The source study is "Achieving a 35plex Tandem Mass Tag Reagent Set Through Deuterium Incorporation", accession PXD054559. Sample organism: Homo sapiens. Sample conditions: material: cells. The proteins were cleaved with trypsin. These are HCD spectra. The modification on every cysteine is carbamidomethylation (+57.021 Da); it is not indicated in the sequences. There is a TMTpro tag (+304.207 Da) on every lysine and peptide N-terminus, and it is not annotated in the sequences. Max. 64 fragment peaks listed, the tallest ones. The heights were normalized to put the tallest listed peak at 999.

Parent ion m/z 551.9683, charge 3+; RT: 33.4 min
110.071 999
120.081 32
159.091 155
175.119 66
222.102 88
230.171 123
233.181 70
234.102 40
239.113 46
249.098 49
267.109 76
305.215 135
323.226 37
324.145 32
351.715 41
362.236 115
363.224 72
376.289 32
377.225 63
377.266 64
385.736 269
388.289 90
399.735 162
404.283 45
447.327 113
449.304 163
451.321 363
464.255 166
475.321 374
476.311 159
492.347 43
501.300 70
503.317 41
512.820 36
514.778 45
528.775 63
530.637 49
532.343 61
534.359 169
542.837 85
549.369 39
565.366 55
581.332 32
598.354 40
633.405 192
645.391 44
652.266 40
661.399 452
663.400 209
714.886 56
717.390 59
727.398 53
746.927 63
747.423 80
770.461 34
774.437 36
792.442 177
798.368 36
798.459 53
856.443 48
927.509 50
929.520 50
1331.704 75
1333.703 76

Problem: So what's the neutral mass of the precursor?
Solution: 1652.883 Da [(m/z − 1.00728) × 3].

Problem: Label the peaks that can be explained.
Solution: 451.321 (y1 +K) | 598.354 (y2 +M(+15.99)) | 727.398 (y3 +E) | 856.443 (y4 +E) | 362.236 (b1 +G) | 475.321 (b2 +L) | 661.399 (b3 +W) | 798.459 (b4 +H) | 399.735 (b4 2+) | 927.509 (b5 +E) | 464.255 (b5 2+) | 528.775 (b6 2+ +E) | 534.359 (y2-CH4SO) | 581.332 (y2-NH3) | 663.400 (y3-CH4SO) | 792.442 (y4-CH4SO) | 447.327 (a2) | 633.405 (a3) | 770.461 (a4) | 530.637 (precursor-CH4SO 3+) | 239.113 (HE-CO internal) | 249.098 (HE-H2O internal) | 267.109 (HE internal) | 324.145 (WH internal) | 110.071 (imm H) | 159.091 (imm W) | 305.215 (cleaved tag)

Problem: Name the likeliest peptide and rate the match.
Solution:
- GLWHEEM(+15.99)K (near certain, 99%)

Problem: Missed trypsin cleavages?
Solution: Missed cleavages: none.

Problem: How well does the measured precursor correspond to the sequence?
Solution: Theory gives m/z 551.9687; the error is then -0.7 ppm.